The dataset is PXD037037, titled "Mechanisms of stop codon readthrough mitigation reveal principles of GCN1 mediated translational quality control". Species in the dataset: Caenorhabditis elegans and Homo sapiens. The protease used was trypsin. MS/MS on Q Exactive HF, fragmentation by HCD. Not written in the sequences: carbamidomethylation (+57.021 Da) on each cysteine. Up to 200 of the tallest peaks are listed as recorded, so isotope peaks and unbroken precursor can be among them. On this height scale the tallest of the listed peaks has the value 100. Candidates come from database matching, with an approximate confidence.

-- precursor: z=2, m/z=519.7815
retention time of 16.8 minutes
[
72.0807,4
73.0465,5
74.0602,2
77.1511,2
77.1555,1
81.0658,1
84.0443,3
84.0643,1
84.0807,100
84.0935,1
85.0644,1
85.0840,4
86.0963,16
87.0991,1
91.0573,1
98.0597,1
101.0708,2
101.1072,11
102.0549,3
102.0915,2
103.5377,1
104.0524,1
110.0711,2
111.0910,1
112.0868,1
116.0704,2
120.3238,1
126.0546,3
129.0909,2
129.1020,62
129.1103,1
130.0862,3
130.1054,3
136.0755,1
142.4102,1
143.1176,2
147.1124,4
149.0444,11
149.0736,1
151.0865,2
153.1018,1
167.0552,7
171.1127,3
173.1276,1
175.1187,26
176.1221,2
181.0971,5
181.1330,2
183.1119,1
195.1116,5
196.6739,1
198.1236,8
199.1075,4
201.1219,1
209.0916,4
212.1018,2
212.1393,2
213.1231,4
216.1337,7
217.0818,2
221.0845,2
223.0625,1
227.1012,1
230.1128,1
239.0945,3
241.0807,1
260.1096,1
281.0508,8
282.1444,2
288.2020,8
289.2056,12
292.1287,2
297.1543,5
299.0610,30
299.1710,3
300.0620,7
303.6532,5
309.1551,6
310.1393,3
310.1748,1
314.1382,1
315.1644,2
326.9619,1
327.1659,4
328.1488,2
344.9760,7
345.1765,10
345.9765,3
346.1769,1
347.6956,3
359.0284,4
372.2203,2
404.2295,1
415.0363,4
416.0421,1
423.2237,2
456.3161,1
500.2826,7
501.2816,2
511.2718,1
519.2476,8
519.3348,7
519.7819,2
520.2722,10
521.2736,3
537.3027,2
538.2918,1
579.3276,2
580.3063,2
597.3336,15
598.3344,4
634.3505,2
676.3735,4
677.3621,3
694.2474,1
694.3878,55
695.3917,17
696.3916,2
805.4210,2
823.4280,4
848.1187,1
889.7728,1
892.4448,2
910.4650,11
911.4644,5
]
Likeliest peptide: KSEPPPLDR, probability 0.90 or KSERLDYK, probability 0.05
Chemical formula: C45H75N13O15 | Mass error: -2.0 ppm | Explained intensity: 53%
Peak assignments under the best match: 84.04 imm. E-H2O, 84.08 imm. K-NH3, 85.08 imm. K-NH3 13C, 86.10 imm. L/I, 87.10 imm. L/I 13C, 101.11 a1, 102.05 imm. E, 112.09 imm. R-NH3, 175.12 y1, 176.12 y1 13C, 198.12 b2-H2O, 199.11 b2-NH3, 216.13 b2, 299.17 y5++, 327.17 b3-H2O, 328.15 b3-NH3, 345.18 b3, 346.18 b3 13C, 347.70 y6++, 423.22 PPLD internal, 500.28 y4, 501.28 y4 13C, 511.27 precursor-NH3++, 519.78 precursor++, 520.27 PPPLD internal, 521.27 PPPLD internal 13C, 579.33 y5-H2O, 580.31 y5-NH3, 597.33 y5, 598.33 y5 13C, 676.37 y6-H2O, 677.36 y6-NH3, 694.39 y6, 695.39 y6 13C, 696.39 y6 13C2, 805.42 y7-H2O, 823.43 y7, 892.44 y8-H2O, 910.47 y8, 911.46 y8 13C